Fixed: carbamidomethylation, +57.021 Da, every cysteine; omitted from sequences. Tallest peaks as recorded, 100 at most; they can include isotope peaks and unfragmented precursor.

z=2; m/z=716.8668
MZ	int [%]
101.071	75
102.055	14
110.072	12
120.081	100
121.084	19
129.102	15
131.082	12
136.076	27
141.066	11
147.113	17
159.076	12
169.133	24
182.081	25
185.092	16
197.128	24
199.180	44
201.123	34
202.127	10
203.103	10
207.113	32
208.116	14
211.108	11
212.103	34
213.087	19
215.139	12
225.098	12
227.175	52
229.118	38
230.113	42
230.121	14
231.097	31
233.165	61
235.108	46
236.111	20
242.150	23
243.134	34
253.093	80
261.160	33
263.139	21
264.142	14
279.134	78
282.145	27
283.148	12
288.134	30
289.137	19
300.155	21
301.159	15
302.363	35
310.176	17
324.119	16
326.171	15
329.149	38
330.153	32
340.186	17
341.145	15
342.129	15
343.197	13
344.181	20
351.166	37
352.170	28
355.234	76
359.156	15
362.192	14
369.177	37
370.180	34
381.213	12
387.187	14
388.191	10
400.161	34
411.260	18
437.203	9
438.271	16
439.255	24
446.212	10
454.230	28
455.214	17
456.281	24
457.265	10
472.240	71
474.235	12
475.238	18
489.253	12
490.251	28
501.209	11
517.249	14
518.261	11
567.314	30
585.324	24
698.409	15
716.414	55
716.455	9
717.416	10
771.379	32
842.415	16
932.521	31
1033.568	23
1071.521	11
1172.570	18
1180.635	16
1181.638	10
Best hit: DHFTPNNLIAYK
Confidence in the match: moderate
Measured neutral mass: 1431.719 Da
Fragment matches: y1 147.113, y2 310.176, y3 381.213, y8 932.521, y9 1033.568, y10 1180.635, b2 253.093, b3 400.161, b4 501.209, y1-H2O 129.102, a2 225.098, immonium H 110.072, immonium F 120.081, immonium Y 136.076, immonium F isotope 121.084, y10 isotope 1181.638

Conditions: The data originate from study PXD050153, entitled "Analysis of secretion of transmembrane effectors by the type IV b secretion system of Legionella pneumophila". The sample originates from Legionella pneumophila. Enzyme used for proteolysis: trypsin. Mass spectrometer: Q Exactive. Fragmentation method: HCD.